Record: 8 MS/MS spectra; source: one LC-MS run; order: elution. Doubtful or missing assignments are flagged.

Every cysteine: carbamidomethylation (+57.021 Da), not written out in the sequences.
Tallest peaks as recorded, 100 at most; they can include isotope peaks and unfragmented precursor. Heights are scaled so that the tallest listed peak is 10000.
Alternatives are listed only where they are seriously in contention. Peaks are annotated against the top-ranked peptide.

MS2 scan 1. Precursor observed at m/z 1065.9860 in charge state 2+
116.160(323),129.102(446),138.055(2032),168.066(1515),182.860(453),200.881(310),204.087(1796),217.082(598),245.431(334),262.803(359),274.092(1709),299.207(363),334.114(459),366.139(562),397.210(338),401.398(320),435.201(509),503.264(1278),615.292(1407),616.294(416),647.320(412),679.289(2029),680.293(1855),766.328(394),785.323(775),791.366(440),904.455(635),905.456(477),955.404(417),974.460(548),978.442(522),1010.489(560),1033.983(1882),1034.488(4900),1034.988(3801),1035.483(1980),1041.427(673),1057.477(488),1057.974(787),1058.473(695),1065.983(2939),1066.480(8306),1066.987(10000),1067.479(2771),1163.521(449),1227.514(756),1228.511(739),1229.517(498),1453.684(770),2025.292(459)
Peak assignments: {"129.10": "y1-H2O+", "435.20": "y3+", "503.26": "b4+", "615.29": "y5-CH4SO+", "616.29": "y5-CH4SO+ isotope", "647.32": "b6+", "679.29": "y5+", "766.33": "y6+", "791.37": "b8+", "904.46": "b9+", "905.46": "b9+ isotope", "1033.98": "parent-CH4SO++", "1041.43": "y9+", "1057.48": "parent-NH3++", "1057.97": "parent-NH3++ isotope", "1058.47": "parent-NH3++ 2nd isotope", "1065.98": "parent++", "1163.52": "y10-CH4SO+", "1227.51": "y10+", "1228.51": "y10+ isotope", "1229.52": "y10+ 2nd isotope"}
Likeliest peptide: KTICGSSGIWSSTSPM(ox)CQK, 90%

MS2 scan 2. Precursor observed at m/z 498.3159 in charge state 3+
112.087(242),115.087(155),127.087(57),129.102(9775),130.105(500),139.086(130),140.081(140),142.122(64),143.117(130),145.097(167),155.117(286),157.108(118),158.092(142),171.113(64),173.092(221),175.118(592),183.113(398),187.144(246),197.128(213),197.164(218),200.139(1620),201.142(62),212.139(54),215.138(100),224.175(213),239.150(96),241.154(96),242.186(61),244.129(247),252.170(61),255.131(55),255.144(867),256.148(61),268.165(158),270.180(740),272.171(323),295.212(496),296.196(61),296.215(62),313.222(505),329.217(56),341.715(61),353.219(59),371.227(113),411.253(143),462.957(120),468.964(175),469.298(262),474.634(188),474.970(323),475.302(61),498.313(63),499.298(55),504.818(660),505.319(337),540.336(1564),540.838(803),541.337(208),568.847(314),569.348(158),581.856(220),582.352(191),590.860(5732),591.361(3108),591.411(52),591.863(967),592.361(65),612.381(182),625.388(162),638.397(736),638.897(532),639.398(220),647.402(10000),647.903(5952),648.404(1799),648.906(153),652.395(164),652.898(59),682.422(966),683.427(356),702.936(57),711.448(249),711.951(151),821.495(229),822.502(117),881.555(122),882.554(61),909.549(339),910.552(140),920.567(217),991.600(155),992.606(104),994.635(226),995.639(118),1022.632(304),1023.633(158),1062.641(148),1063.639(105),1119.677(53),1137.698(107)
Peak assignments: {"112.09": "immonium R-NH3", "143.12": "int. AV-CO", "145.10": "int. TA-CO", "157.11": "y1-H2O+", "158.09": "y1-NH3+", "171.11": "int. AV", "173.09": "int. TA", "175.12": "y1+", "183.11": "b2-NH3+", "187.14": "int. LT-CO", "197.13": "int. LT-H2O", "200.14": "b2+", "201.14": "b2+ isotope", "215.14": "int. LT", "242.19": "int. KL", "244.13": "int. TAA", "255.14": "y2-NH3+", "256.15": "y2-NH3+ isotope", "272.17": "y2+", "295.21": "b3-H2O+", "296.20": "b3-NH3+", "296.22": "b3-H2O+ isotope", "313.22": "b3+", "341.72": "y6++", "411.25": "y7-NH3++", "469.30": "y8++", "474.63": "y13+++", "474.97": "y13+++ isotope", "475.30": "y13+++ 2nd isotope", "498.31": "parent+++", "504.82": "y9++", "505.32": "y9++ isotope", "540.34": "y10++", "540.84": "y10++ isotope", "541.34": "y10++ 2nd isotope", "581.86": "y11-H2O++", "582.35": "y11-H2O++ isotope", "590.86": "y11++", "591.36": "y11++ isotope", "591.86": "y11++ 2nd isotope", "592.36": "y11++ 3rd isotope", "647.40": "y12++", "647.90": "y12++ isotope", "648.40": "y12++ 2nd isotope", "648.91": "y12++ 3rd isotope", "682.42": "y6+", "683.43": "y6+ isotope", "702.94": "y13-NH3++", "711.45": "y13++", "711.95": "y13++ isotope", "821.50": "y7-NH3+", "822.50": "y7-NH3+ isotope", "920.57": "y8-NH3+", "991.60": "y9-NH3+", "992.61": "y9-NH3+ isotope", "1062.64": "y10-NH3+", "1063.64": "y10-NH3+ isotope"}
Likeliest peptide: AKLTAAVRPLSLPR, 99%

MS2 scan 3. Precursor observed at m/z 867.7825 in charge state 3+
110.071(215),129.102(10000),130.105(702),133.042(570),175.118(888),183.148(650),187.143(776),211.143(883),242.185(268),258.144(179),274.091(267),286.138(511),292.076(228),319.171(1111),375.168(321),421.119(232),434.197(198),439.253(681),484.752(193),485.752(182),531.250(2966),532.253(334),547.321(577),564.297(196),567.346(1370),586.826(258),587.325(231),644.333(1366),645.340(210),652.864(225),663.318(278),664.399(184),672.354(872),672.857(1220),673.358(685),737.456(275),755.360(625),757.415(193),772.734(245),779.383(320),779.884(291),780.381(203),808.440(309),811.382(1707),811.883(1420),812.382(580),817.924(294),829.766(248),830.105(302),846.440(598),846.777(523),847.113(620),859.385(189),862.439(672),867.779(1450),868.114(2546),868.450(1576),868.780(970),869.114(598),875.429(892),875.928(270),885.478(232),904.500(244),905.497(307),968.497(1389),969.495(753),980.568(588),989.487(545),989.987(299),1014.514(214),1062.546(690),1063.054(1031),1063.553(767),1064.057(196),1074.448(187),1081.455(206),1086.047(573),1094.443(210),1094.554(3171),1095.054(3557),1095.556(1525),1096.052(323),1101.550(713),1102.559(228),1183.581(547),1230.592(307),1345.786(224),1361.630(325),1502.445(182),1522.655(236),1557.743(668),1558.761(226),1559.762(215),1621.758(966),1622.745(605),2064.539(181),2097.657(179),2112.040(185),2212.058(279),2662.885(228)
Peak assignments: {"110.07": "immonium H", "175.12": "y1+", "258.14": "a3+", "286.14": "b3+", "439.25": "int. PIID", "484.75": "y8++", "567.35": "int. PIIDK", "664.40": "int. PIIDKP", "737.46": "b7+", "772.73": "y20+++", "779.38": "y14-CH4SO++", "779.88": "y14-CH4SO++ isotope", "780.38": "y14-CH4SO++ 2nd isotope", "811.38": "y14++", "811.88": "y14++ isotope", "812.38": "y14++ 2nd isotope", "867.78": "parent+++", "868.11": "parent+++ isotope", "868.45": "parent+++ 2nd isotope", "868.78": "parent+++ 3rd isotope", "875.43": "y15++", "875.93": "y15++ isotope", "904.50": "y8-CH4SO+", "968.50": "y8+", "969.50": "y8+ isotope", "980.57": "b9+", "989.49": "y17++", "989.99": "y17++ isotope", "1086.05": "y19-NH3++", "1094.55": "y19++", "1095.05": "y19++ isotope", "1095.56": "y19++ 2nd isotope", "1096.05": "y19++ 3rd isotope", "1183.58": "y10+", "1621.76": "y14+"}
Likeliest peptide: DGLKPIIDKPPEDSQPLEM(ox)LGHR, 99%
Likely also present: TLCMESEQILPDGSR/2 at m/z 868.40, with y3+ 319.17, b3+ 375.17, y4+ 434.20, y5+ 531.25, y6+ 644.33, y7+ 757.42, y8+ 885.48, y9+ 1014.51, y10+ 1101.55, y11+ 1230.59, y12+ 1361.63

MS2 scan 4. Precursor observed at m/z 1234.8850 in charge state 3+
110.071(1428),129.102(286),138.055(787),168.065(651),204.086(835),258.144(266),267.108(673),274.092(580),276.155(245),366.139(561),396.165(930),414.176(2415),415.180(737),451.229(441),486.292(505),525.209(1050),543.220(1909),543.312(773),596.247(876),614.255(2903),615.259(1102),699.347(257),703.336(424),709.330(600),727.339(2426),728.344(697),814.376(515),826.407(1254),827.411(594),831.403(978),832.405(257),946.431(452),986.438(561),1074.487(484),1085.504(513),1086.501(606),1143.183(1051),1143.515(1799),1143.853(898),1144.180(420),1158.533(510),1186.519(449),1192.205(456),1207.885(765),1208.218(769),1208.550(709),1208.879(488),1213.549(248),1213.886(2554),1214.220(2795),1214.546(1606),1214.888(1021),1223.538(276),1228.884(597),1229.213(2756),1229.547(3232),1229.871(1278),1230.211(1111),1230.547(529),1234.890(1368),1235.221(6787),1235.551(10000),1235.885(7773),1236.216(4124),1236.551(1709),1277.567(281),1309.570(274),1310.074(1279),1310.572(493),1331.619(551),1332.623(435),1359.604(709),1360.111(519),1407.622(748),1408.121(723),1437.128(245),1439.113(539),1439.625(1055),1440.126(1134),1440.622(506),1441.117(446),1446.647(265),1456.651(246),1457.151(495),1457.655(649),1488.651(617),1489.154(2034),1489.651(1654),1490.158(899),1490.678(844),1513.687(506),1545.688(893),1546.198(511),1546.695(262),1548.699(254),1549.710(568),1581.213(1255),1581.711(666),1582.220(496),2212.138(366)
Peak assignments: {"110.07": "immonium H", "129.10": "y1-H2O+", "258.14": "y2-H2O+", "267.11": "int. HE", "276.16": "y2+", "396.17": "b3-H2O+", "414.18": "b3+", "415.18": "b3+ isotope", "451.23": "int. HEAI", "486.29": "y4+", "525.21": "b4-H2O+", "543.22": "b4+", "543.31": "y5+", "596.25": "b5-H2O+", "614.26": "b5+", "615.26": "b5+ isotope", "699.35": "a6+", "703.34": "y6+", "709.33": "b6-H2O+", "727.34": "b6+", "728.34": "b6+ isotope", "814.38": "y7-NH3+", "826.41": "b7+", "827.41": "b7+ isotope", "831.40": "y7+", "832.41": "y7+ isotope", "946.43": "y8+", "986.44": "b8+", "1074.49": "y9+", "1085.50": "b9+", "1086.50": "b9+ isotope", "1186.52": "b20++", "1213.55": "parent-CH4SO+++", "1228.88": "parent-H2O+++", "1229.21": "parent-NH3+++", "1229.55": "parent-NH3+++ isotope", "1229.87": "parent-NH3+++ 2nd isotope", "1230.21": "parent-NH3+++ 3rd isotope", "1234.89": "parent+++", "1277.57": "y22-CH4SO++", "1309.57": "y22++", "1331.62": "y11+", "1332.62": "y11+ isotope", "1439.11": "y24++", "1439.63": "y24++ isotope", "1440.13": "y24++ 2nd isotope", "1440.62": "y24++ 3rd isotope", "1446.65": "y12+", "1456.65": "y25-CH4SO++", "1457.15": "y25-CH4SO++ isotope", "1457.66": "y25-CH4SO++ 2nd isotope", "1488.65": "y25++", "1489.15": "y25++ isotope", "1489.65": "y25++ 2nd isotope", "1490.16": "y25++ 3rd isotope"}
Likeliest peptide: EFHEAIVCVGMDKSEIM(ox)YTDEKQDQCGPLEK, 95%

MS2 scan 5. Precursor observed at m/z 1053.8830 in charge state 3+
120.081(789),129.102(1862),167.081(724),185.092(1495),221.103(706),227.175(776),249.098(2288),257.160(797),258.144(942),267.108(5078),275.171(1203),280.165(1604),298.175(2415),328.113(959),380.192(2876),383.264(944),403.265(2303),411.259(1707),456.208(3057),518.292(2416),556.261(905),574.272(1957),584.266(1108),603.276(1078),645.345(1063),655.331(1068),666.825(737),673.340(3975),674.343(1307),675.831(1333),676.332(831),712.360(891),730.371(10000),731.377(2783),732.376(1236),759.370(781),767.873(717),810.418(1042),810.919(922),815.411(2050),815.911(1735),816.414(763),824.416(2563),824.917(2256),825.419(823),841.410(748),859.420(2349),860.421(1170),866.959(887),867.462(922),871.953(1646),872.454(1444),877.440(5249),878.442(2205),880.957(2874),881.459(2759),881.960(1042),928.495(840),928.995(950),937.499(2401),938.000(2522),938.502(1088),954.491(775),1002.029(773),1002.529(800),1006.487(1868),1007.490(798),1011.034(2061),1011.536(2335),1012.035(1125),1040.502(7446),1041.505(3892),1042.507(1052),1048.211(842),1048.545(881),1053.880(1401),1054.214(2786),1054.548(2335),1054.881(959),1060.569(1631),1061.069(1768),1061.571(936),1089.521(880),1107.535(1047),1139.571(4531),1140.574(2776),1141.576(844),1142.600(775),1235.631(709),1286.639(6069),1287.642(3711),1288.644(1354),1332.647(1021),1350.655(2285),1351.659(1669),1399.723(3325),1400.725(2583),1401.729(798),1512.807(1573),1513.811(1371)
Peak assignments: {"120.08": "immonium F", "129.10": "y1-H2O+", "167.08": "int. PS-H2O", "185.09": "int. PS", "227.18": "int. II", "249.10": "b2-H2O+", "257.16": "y2-H2O+", "258.14": "y2-NH3+", "267.11": "b2+", "275.17": "y2+", "280.17": "int. PSI-H2O", "298.18": "int. PSI", "328.11": "int. PDD", "380.19": "b3+", "403.27": "y3+", "411.26": "int. PSII", "456.21": "int. PDDK", "518.29": "y4+", "556.26": "b5-H2O+", "574.27": "b5+", "584.27": "int. PDDKQ", "645.35": "a6+", "655.33": "b6-H2O+", "666.83": "b11-H2O++", "673.34": "b6+", "674.34": "b6+ isotope", "675.83": "b11++", "676.33": "b11++ isotope", "712.36": "y6-H2O+", "730.37": "y6+", "731.38": "y6+ isotope", "732.38": "y6+ 2nd isotope", "767.87": "b13++", "815.41": "b14-H2O++", "815.91": "b14-H2O++ isotope", "816.41": "b14-H2O++ 2nd isotope", "824.42": "b14++", "824.92": "b14++ isotope", "825.42": "b14++ 2nd isotope", "841.41": "b7-H2O+", "859.42": "b7+", "860.42": "b7+ isotope", "871.95": "b15-H2O++", "872.45": "b15-H2O++ isotope", "877.44": "y7+", "878.44": "y7+ isotope", "880.96": "b15++", "881.46": "b15++ isotope", "881.96": "b15++ 2nd isotope", "928.50": "b16-H2O++", "929.00": "b16-H2O++ isotope", "937.50": "b16++", "938.00": "b16++ isotope", "938.50": "b16++ 2nd isotope", "954.49": "y16-NH3++", "1002.03": "b17-H2O++", "1002.53": "b17-H2O++ isotope", "1006.49": "b8+", "1007.49": "b8+ isotope", "1011.03": "b17++", "1011.54": "b17++ isotope", "1012.04": "b17++ 2nd isotope", "1040.50": "y8+", "1041.51": "y8+ isotope", "1042.51": "y8+ 2nd isotope", "1053.88": "parent+++", "1054.21": "parent+++ isotope", "1054.55": "parent+++ 2nd isotope", "1054.88": "parent+++ 3rd isotope", "1060.57": "b18++", "1061.07": "b18++ isotope", "1061.57": "b18++ 2nd isotope", "1089.52": "b9-H2O+", "1107.54": "b9+", "1139.57": "y9+", "1140.57": "y9+ isotope", "1141.58": "y9+ 2nd isotope", "1142.60": "y19-NH3++", "1235.63": "b10+", "1286.64": "y10+", "1287.64": "y10+ isotope", "1288.64": "y10+ 2nd isotope", "1332.65": "b11-H2O+", "1350.66": "b11+", "1351.66": "b11+ isotope", "1399.72": "y11+", "1400.73": "y11+ isotope", "1401.73": "y11+ 2nd isotope", "1512.81": "y12+", "1513.81": "y12+ isotope"}
Likeliest peptide: EHIGHVWFTKDPSIILFVYFPDDKQK, 99%

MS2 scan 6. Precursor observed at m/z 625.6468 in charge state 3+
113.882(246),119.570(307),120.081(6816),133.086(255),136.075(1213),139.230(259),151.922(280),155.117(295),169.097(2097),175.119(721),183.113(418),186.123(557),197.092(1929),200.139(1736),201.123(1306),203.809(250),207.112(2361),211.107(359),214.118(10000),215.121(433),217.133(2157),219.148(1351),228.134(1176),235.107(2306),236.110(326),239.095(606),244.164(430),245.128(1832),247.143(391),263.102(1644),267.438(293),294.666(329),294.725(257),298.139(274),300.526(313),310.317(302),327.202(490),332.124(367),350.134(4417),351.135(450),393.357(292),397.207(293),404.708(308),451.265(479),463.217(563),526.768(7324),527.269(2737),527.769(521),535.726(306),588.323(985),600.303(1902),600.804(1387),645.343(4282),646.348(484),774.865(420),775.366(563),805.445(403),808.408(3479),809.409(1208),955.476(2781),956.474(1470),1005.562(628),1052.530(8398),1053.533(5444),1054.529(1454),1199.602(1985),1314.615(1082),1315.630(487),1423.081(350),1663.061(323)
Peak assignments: {"120.08": "immonium F", "136.08": "immonium Y", "175.12": "y1+", "183.11": "int. LS-H2O", "186.12": "a2+", "197.09": "b2-NH3+", "200.14": "int. NL-CO", "201.12": "int. LS", "207.11": "int. SF-CO", "214.12": "b2+", "215.12": "b2+ isotope", "217.13": "int. FP-CO", "228.13": "int. NL", "235.11": "int. SF", "236.11": "int. SF isotope", "245.13": "int. FP", "263.10": "int. FD", "294.67": "y4++", "327.20": "b3+", "332.12": "int. SFD-H2O", "350.13": "int. SFD", "351.14": "int. SFD isotope", "397.21": "b4-NH3+", "404.71": "y6++", "451.27": "y3+", "463.22": "int. LSFD", "526.77": "y8++", "527.27": "y8++ isotope", "527.77": "y8++ 2nd isotope", "588.32": "y4+", "600.30": "y9++", "600.80": "y9++ isotope", "645.34": "y5+", "646.35": "y5+ isotope", "774.87": "y12++", "775.37": "y12++ isotope", "808.41": "y6+", "809.41": "y6+ isotope", "955.48": "y7+", "956.47": "y7+ isotope", "1052.53": "y8+", "1053.53": "y8+ isotope", "1054.53": "y8+ 2nd isotope", "1199.60": "y9+", "1314.62": "y10+"}
Likeliest peptide: VNLSFDFPFYGHYLR, 99%

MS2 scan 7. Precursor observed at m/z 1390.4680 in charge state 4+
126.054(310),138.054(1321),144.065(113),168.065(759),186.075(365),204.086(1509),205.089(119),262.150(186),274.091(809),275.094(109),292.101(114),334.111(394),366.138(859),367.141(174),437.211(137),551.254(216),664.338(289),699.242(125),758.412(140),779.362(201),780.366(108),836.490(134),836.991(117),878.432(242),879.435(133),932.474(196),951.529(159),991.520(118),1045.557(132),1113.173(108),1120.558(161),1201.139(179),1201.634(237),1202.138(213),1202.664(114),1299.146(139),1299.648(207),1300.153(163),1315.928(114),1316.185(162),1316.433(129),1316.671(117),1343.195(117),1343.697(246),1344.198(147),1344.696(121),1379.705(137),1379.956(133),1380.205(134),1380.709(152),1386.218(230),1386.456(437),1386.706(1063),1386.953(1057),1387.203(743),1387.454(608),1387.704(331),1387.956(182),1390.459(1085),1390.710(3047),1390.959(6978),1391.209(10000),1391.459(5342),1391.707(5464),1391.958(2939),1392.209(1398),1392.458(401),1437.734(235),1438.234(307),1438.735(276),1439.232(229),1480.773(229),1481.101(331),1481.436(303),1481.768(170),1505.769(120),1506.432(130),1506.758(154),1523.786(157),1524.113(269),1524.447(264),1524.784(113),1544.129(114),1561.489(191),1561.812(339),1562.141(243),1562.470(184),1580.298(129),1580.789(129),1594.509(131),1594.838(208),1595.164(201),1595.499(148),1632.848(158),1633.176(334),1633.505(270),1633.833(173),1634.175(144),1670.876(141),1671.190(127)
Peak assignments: none made
Likeliest peptide: no reliable match

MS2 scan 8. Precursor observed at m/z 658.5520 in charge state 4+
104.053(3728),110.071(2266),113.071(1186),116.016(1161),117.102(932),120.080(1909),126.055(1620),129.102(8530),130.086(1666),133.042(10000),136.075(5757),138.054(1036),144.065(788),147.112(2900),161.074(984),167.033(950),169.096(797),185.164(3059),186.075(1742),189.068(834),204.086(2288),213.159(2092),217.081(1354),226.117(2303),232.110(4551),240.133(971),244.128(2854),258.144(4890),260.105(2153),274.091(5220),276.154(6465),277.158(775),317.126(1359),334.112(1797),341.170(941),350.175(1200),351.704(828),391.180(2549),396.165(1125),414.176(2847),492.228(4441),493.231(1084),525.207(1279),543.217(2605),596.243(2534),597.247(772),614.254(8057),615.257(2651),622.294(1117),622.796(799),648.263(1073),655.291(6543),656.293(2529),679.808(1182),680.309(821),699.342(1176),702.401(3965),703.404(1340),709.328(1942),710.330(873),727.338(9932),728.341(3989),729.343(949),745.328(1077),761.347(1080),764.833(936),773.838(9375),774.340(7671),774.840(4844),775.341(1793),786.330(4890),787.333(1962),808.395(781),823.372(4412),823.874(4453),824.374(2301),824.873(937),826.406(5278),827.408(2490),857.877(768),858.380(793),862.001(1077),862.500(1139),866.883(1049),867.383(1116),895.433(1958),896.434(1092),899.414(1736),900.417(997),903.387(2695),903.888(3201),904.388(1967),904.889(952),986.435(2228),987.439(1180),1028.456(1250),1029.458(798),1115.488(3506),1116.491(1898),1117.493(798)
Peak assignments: {"104.05": "immonium M", "110.07": "immonium H", "120.08": "immonium F", "129.10": "y1-H2O+", "130.09": "y1-NH3+", "133.04": "immonium C(cam)", "136.08": "immonium Y", "147.11": "y1+", "161.07": "int. GM-CO", "185.16": "int. IV-CO", "189.07": "int. GM", "213.16": "int. IV", "217.08": "int. SE", "232.11": "int. VC-CO", "244.13": "int. DK", "258.14": "y2-H2O+", "260.11": "int. VC", "276.15": "y2+", "277.16": "y2+ isotope", "317.13": "int. CVG", "391.18": "y3+", "396.17": "b3-H2O+", "414.18": "b3+", "492.23": "y4+", "493.23": "y4+ isotope", "525.21": "b4-H2O+", "543.22": "b4+", "596.24": "b5-H2O+", "597.25": "b5-H2O+ isotope", "614.25": "b5+", "615.26": "b5+ isotope", "622.29": "y10++", "622.80": "y10++ isotope", "655.29": "y5+", "656.29": "y5+ isotope", "679.81": "y11++", "680.31": "y11++ isotope", "699.34": "a6+", "709.33": "b6-H2O+", "710.33": "b6-H2O+ isotope", "727.34": "b6+", "728.34": "b6+ isotope", "729.34": "b6+ 2nd isotope", "745.33": "y12++", "764.83": "y13-H2O++", "773.84": "y13++", "774.34": "y13++ isotope", "774.84": "y13++ 2nd isotope", "775.34": "y13++ 3rd isotope", "786.33": "y6+", "787.33": "y6+ isotope", "808.40": "b7-H2O+", "823.37": "y14++", "823.87": "y14++ isotope", "824.37": "y14++ 2nd isotope", "824.87": "y14++ 3rd isotope", "826.41": "b7+", "827.41": "b7+ isotope", "857.88": "b15-H2O++", "858.38": "b15-H2O++ isotope", "866.88": "b15++", "867.38": "b15++ isotope", "899.41": "y7+", "900.42": "y7+ isotope", "903.39": "y15++", "903.89": "y15++ isotope", "904.39": "y15++ 2nd isotope", "904.89": "y15++ 3rd isotope", "986.44": "b8+", "987.44": "b8+ isotope", "1028.46": "y8+", "1029.46": "y8+ isotope", "1115.49": "y9+", "1116.49": "y9+ isotope", "1117.49": "y9+ 2nd isotope"}
Likeliest peptide: EFHEAIVCVGMDKSEIMYTDEK, 99%

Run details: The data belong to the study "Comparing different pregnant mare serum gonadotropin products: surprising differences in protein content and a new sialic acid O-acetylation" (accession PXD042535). Derived from Equus caballus. The study compares the protein composition and the site-specific N-glycosylation of four commercial pregnant mare serum gonadotropin (equine chorionic gonadotropin) products by proteomics. Each product is one run, analysed for protein identification and glycopeptides. Recorded for this sample: material: pregnant mare serum gonadotropin product; product: company D. The proteins underwent trypsin digestion. Spectra were acquired on Q Exactive.